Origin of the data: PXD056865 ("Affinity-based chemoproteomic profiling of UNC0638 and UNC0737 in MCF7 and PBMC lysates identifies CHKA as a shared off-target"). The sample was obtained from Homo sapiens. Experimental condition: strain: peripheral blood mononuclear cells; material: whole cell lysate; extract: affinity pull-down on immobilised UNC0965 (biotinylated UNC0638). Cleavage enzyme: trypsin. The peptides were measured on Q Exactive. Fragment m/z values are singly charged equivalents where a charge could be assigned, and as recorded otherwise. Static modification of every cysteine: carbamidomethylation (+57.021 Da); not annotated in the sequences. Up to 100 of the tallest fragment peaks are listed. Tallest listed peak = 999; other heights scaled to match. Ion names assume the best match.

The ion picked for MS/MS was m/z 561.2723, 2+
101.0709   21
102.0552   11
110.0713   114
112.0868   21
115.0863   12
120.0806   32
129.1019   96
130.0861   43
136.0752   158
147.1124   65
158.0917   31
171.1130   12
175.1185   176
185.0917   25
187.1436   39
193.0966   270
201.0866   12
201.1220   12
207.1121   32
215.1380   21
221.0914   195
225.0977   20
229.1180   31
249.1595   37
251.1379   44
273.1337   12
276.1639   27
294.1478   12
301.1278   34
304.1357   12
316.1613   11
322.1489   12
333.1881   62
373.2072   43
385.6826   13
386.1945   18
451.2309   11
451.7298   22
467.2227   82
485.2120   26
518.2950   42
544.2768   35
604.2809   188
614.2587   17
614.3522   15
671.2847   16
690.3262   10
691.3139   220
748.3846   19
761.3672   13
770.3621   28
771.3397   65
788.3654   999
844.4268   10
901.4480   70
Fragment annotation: 175.1185 y1 +R, 467.2227 y3 +YE, 604.2809 y4 +H, 691.3139 y5 +S, 788.3654 y6 +P, 901.4480 y7 +L, 451.2309 y7(2+), 221.0914 b2 +GY, 158.0917 y1-NH3, 770.3621 y6-H2O, 771.3397 y6-NH3, 385.6826 y6-H2O(2+), 316.1613 b3-H2O, 193.0966 a2, 185.0917 internal PS, 225.0977 internal SH, 273.1337 internal HY-CO, 301.1278 internal HY, 322.1489 internal PSH, 485.2120 internal PSHY, 614.2587 internal PSHYE, 102.0552 imm E, 110.0713 imm H, 112.0868 imm R-NH3, 136.0752 imm Y
Suggested sequence: GYLPSHYER
How sure: very high, 99%
Alternatives: n/a
Chemical formula: C51H72N14O15; Cleavages seen: 6 of 8; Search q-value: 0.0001; From protein: Pre-mRNA-processing-splicing factor 8 (PRPF8, Q6P2Q9); Location: 2250-2258; Protein's organism: Homo sapiens; Order not shown by the fragments: G1-Y2, Y7-E8